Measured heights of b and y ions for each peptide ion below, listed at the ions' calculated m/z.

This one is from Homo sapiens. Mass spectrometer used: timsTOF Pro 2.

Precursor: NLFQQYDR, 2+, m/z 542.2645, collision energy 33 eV
228.134 69 = b2
290.146 18 = y2
375.203 31 = b3
453.209 78 = y3
503.261 43 = b4
581.268 52 = y4
709.326 62 = y5
856.395 100 = y6

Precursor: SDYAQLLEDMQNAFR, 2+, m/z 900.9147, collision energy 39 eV
322.187 47 = y2
366.130 72 = b3
393.224 27 = y3
437.167 54 = b4
507.267 37 = y4
565.225 38 = b5
635.326 28 = y5
678.309 90 = b6
766.366 22 = y6
791.393 58 = b7
881.393 35 = y7
920.436 21 = b8
1010.436 88 = y8
1035.463 20 = b9
1123.520 100 = y9
1166.503 13 = b10
1236.604 38 = y10
1294.562 8 = b11
1364.663 7 = y11
1408.605 15 = b12
1435.700 4 = y12
1479.642 12 = b13

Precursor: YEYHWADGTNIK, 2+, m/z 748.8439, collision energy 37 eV
260.197 32 = y2
293.113 34 = b2
374.240 17 = y3
456.177 39 = b3
475.287 54 = y4
532.309 49 = y5
593.235 57 = b4
647.336 39 = y6
718.373 36 = y7
779.315 47 = b5
850.352 7 = b6
904.452 100 = y8
965.379 40 = b7
1041.511 56 = y9
1204.575 71 = y10
1237.491 33 = b10
1350.575 43 = b11

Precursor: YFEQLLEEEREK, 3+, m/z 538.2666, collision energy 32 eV
311.139 16 = b2
410.196 34 = y6++
432.257 66 = y3
440.182 29 = b3
466.738 29 = y7++
523.280 48 = y8++
561.299 34 = y4
568.240 26 = b4
681.324 26 = b5
690.342 4 = y5
725.365 32 = y11++
819.384 100 = y6
932.468 49 = y7
1045.552 12 = y8
1173.611 4 = y9